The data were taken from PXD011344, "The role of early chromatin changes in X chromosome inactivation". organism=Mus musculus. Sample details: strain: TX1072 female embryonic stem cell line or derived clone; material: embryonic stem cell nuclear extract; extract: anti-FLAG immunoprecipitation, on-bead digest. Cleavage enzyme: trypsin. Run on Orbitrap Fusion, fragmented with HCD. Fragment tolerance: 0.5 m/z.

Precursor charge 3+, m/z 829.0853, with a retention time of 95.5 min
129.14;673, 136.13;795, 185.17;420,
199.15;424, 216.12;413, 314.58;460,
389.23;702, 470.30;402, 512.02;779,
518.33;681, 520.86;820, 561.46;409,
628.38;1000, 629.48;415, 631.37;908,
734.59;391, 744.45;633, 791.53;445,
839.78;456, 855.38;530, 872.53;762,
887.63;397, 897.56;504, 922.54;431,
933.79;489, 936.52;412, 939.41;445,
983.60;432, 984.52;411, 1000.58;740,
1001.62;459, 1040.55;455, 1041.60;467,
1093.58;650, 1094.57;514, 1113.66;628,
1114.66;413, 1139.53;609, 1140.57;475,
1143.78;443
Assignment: unidentified
Precursor neutral mass: 2484.234 Da